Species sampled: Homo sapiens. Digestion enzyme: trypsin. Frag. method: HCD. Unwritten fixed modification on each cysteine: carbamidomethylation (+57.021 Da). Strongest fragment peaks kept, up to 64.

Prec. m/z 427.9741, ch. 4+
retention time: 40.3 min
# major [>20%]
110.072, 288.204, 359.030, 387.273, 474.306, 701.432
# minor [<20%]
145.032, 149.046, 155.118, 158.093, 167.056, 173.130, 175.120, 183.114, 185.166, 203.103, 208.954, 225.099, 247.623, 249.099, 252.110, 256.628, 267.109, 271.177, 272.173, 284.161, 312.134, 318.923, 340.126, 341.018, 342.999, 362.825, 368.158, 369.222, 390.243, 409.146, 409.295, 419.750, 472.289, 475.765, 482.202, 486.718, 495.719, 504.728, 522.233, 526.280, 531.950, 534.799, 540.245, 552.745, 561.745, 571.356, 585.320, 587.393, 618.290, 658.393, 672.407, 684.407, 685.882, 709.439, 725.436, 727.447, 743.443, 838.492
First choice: N[Deamidated]SHSLTTEHNLSVLR
Match probability: 99%
Share of listed intensity explained: 50%
Neutral mass: 1707.867 Da
Assignments: imm. H 110.072; y1-NH3 158.093; y1 175.120; internal TT 203.103; internal SH 225.099; internal EH-H2O 249.099; internal HN 252.110; internal EH 267.109; y2-NH3 271.177; y2 288.204; a3 312.134; b3 340.126; internal TEH 368.158; y3 387.273; b4-H2O 409.146; y7(2+) 419.750; y4 474.306; y8-NH3(2+) 475.765; internal TEHN 482.202; b9-H2O(2+) 495.719; b9(2+) 504.728; b5-H2O 522.233; y9-NH3(2+) 526.280; y14(3+) 531.950; y9(2+) 534.799; b5 540.245; b10-H2O(2+) 552.745; b10(2+) 561.745; y10(2+) 585.320; y5 587.393; b11(2+) 618.290; y6-NH3 684.407; y6 701.432; y7 838.492